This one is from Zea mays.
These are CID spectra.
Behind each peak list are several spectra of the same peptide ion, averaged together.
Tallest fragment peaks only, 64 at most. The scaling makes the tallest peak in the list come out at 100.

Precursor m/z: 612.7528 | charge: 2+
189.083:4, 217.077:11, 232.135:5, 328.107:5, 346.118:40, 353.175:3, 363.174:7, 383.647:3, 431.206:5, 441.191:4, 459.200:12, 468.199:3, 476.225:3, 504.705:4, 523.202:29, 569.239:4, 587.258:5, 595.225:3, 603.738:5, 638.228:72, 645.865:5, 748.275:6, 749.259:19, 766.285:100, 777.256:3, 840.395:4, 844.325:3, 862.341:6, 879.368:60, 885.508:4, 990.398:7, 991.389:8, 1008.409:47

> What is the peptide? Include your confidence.
SEELQDC(+57.02)MGR (0.99)

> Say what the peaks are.
| m/z | ion |
|---|---|
| 766.29 | y6 |
| 638.23 | y5 |
| 879.37 | y7 |
| 1008.41 | y8 |
| 346.12 | b3 |
| 523.20 | y4 |
| 749.26 | y6-NH3 |
| 459.20 | b4 |
| 217.08 | b2 |
| 991.39 | y8-NH3 |
| 363.17 | y3 |
| 990.40 | y8-H2O |
| 748.28 | y6-H2O |
| 431.21 | a4 |
| 603.74 | p-H2O 2+ |
| 587.26 | b5 |
| 232.14 | y2 |
| 328.11 | b3-H2O |
| 504.71 | y8 2+ |
| 189.08 | a2 |
| 441.19 | b4-H2O |
| 383.65 | y6 2+ |

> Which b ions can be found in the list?
b2, b3, b4 and b5.

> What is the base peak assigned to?
That peak, m/z 766.285, is y6: the last 6 residues (QDCMGR), charge 1+.

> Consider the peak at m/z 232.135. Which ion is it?
The ion y2 gives the peak at m/z 232.135; it corresponds to the last 2 residues (GR), charge 1+.

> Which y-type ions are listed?
y2, y3, y4, y5, y6, y7 and y8.